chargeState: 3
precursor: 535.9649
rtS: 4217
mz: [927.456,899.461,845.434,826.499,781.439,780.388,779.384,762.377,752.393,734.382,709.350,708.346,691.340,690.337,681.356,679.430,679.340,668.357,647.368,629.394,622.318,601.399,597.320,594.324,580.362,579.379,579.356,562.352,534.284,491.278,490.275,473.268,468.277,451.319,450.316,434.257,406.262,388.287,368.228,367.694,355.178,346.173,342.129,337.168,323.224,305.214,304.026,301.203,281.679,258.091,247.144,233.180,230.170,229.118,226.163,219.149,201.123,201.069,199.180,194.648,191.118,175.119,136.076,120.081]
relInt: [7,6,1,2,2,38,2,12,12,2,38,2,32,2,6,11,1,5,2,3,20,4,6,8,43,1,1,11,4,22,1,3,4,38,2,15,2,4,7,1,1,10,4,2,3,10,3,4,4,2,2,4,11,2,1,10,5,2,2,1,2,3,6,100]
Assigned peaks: 451.319: y(1), 226.163: y(1) 2+, 580.362: y(2), 679.430: y(3), 826.499: y(4), 434.257: b(1), 491.278: b(2), 622.318: b(3), 709.350: b(4), 780.388: b(5), 927.456: b(6), 562.352: y(2)-H2O, 281.679: y(2)-H2O 2+, 473.268: b(2)-H2O, 691.340: b(4)-H2O, 762.377: b(5)-H2O, 406.262: a(1), 594.324: a(3), 681.356: a(4), 752.393: a(5), 899.461: a(6), 201.123: VE-CO internal, 219.149: FV-CO internal, 229.118: VE internal, 247.144: FV internal, 120.081: imm F, 305.214: whole tag
Rank 1: [+304.2071]-EGMSAFVEK[+304.2071] [99%]
Cleavages seen: 8 of 8
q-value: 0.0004
From protein: Enoyl-CoA hydratase, mitochondrial (Echs1, P14604)
Stretches of unproven order: none

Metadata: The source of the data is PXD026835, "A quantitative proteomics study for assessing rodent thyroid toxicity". This sample is of Rattus norvegicus origin. Recorded for this sample: strain: Wistar (RjHan:WI), male; material: liver; fraction: 2. The digesting enzyme was trypsin. Spectra from Q Exactive HF, fragmentation method HCD.